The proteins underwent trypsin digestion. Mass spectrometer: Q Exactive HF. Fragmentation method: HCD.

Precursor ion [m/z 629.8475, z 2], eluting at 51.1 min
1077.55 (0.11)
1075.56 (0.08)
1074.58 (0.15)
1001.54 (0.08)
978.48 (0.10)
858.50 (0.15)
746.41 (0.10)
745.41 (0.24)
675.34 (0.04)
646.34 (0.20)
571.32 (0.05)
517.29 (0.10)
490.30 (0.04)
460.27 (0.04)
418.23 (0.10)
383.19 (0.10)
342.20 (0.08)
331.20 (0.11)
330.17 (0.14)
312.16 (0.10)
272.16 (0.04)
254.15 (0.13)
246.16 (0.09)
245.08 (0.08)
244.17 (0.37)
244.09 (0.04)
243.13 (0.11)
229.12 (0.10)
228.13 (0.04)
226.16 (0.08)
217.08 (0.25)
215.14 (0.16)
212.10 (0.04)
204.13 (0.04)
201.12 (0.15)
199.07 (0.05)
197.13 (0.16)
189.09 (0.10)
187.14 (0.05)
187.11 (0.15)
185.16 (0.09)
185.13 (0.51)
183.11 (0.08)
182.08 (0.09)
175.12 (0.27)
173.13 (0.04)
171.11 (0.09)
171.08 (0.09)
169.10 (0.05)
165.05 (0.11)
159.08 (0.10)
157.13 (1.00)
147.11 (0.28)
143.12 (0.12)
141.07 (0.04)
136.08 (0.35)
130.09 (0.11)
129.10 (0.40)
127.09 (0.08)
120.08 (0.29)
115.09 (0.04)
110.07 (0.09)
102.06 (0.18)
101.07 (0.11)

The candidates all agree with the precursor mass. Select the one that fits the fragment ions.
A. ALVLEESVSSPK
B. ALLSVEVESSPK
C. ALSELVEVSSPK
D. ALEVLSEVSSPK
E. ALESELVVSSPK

Result: C, ALSELVEVSSPK. Totals of matched b and y ions: 7 for A, 7 for B, 11 for C, 8 for D and 8 for E.

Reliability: high
Labelled peaks: 147.11: y1, 244.17: y2, 331.20: y3, 418.23: y4, 517.29: y5, 646.34: y6, 745.41: y7, 858.50: y8, 1074.58: y10, 185.13: b2, 272.16: b3, 129.10: y1-18, 130.09: y1-17, 226.16: y2-18, 254.15: b3-18, 383.19: b4-18, 157.13: a2, 169.10: internal VS-18, 173.13: internal LS-28, 183.11: internal LS-18, 187.11: internal VS, 189.09: internal SE-28, 199.07: internal SE-18, 201.12: internal LS, 215.14: internal EL-28, 217.08: internal SE, 229.12: internal VE, 243.13: internal EL, 312.16: internal LSE-18, 330.17: internal LSE, 342.20: internal ELV, 102.06: imm. E